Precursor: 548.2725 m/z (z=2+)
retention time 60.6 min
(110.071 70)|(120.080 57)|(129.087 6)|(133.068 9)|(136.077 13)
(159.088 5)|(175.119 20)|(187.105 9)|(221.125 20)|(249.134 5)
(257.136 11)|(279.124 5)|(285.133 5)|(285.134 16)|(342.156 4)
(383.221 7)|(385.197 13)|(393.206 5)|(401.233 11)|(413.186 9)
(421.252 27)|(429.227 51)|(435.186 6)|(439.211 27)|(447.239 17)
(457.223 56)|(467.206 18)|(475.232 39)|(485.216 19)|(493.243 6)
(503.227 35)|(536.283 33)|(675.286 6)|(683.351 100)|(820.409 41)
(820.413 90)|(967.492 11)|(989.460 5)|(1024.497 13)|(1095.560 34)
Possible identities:
#1 AGFHFDFVR: 0.99
Elemental formula: C53H70N14O12; Monoisotopic mass: 1094.5298 Da; Bonds covered: 6 of 8; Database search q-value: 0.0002; Observed mass: 1094.530 Da; Peptide ends: one end was not made by the enzyme; Order not shown by the fragments: G2-F3, F7-V8
Ions assigned: 175.119 is y1; 421.252 is y3; 536.283 is y4; 683.351 is y5; 820.409 is y6; 1024.497 is y8; 413.186 is b4; 675.286 is b6; 475.232 is y7-18(2+); 385.197 is a4; 285.134 is internal-FH; 342.156 is internal-GFH; 110.071 is H immonium; 120.080 is F immonium

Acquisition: Peptides were generated by digestion with trypsin.